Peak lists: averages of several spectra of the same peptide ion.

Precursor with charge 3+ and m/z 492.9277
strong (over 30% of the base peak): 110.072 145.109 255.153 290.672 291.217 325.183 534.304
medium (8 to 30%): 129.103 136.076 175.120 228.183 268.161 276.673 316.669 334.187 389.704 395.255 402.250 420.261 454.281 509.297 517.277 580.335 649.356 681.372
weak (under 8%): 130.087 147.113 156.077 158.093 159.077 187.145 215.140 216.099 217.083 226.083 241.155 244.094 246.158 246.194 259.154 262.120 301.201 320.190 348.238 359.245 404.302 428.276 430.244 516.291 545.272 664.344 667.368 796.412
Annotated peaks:
Imm-H: 110.072
intact tag: 145.109
int(AS): 159.077
int(NE-CO): 216.099
int(SE): 217.083
int(NE-H2O): 226.083
int(NE): 244.094
b3^2: 255.153
int(FN): 262.120
b4^2: 290.672
y1: 291.217
b5-H2O^2: 325.183
b5^2: 334.187
b6-H2O^2: 389.704
b2: 395.255
y2-H2O: 402.250
y2: 420.261
b3: 509.297
y3-H2O: 516.291
y3-NH3: 517.277
y3: 534.304
b4: 580.335
b5-H2O: 649.356
y4-NH3: 664.344
b5: 667.368
y4: 681.372
b6: 796.412
Sequences that fit: {"[+144.1021]-IHNASEFNEK[+144.1021]": "99%"}
Mods: an iTRAQ 4-plex tag on the N-terminus and an iTRAQ 4-plex tag on K10; Share of listed intensity explained: 73%; Bonds covered: 8 of 9; Residues the ladder does not order: I1-H2

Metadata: The sample originates from Plasmodium falciparum. Tandem mass spectra were obtained by HCD.